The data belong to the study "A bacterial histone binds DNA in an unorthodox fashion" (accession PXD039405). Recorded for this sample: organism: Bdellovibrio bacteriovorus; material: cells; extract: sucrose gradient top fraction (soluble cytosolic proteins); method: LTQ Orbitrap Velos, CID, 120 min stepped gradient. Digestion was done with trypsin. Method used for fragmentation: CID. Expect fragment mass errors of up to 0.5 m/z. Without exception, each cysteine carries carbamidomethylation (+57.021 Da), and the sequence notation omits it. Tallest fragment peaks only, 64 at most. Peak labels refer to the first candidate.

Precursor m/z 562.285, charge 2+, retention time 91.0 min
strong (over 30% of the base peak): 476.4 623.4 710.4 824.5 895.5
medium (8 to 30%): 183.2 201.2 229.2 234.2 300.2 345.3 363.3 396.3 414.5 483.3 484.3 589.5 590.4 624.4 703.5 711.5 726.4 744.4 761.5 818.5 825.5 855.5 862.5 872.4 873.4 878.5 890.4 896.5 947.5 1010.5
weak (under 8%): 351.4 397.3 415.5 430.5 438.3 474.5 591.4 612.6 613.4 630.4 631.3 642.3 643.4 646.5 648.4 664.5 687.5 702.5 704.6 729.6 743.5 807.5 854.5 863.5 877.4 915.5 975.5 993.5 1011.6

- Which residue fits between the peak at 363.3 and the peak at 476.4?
  Between the peaks lies a gap of 113.1, matching leucine or isoleucine (L/I), for which the residue mass is 113.1.

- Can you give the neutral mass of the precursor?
  1122.555 Da, calculated as (m/z − 1.00728) × 2.

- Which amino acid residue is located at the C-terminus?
  Residue: lysine (K).

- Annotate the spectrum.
  201.2 (a_2), 229.2 (b_2), 234.2 (y_2), 300.2 (b_3), 345.3 (y_3-H2O), 363.3 (y_3), 396.3 (b_4-H2O), 476.4 (y_4), 483.3 (b_5-H2O), 623.4 (y_5), 624.4 (y_5 M+1), 630.4 (b_6-H2O), 648.4 (b_6), 710.4 (y_6), 711.5 (y_6 M+1), 743.5 (b_7-H2O), 744.4 (b_7-NH3), 761.5 (b_7), 807.5 (y_7-NH3), 824.5 (y_7), 825.5 (y_7 M+1), 862.5 (a_8), 872.4 (b_8-H2O), 873.4 (b_8-NH3), 877.4 (y_8-H2O), 878.5 (y_8-NH3), 890.4 (b_8), 895.5 (y_8), 896.5 (y_8 M+1), 993.5 (y_9-NH3), 1010.5 (y_9), 1011.6 (y_9 M+1)

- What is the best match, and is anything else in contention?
  LDANSFIESK
Estimated probability: 0.99